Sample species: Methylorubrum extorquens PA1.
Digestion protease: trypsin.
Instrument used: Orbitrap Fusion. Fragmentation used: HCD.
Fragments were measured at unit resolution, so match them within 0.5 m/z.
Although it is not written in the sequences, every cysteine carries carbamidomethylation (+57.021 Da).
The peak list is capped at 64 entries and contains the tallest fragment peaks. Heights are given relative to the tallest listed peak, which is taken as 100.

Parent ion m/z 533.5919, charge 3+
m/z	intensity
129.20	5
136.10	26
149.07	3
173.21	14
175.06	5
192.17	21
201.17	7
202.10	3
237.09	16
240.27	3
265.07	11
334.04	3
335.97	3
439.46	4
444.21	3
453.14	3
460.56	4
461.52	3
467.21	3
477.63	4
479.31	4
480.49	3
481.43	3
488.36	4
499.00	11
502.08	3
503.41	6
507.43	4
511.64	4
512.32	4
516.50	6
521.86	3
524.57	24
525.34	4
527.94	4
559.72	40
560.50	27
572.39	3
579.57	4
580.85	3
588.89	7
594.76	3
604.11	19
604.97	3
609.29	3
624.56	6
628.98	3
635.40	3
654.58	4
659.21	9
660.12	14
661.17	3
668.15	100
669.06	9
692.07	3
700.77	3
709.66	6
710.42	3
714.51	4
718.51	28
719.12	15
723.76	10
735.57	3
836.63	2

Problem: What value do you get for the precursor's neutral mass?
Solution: 1597.754 Da; that is (m/z − 1.00728) times 3.

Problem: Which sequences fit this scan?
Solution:
1. YTSAEERDALCRK, probability 99%

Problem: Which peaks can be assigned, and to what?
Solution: 524.57 [y8^2+], 588.89 [y9^2+ +E], 668.15 [y11^2+ +SA], 718.51 [y12^2+ +T], 265.07 [b2 +YT], 559.72 [b10-H2O^2+], 237.09 [a2], 136.10 [Y immonium]

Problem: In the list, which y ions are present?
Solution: y8, y9, y11 and y12.

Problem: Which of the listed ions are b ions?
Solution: b2.

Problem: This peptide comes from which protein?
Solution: Chromosome-partitioning protein parB (parB, A0A2N9AUL6), residues 284 to 296; it is shared, with other genes numbering 2.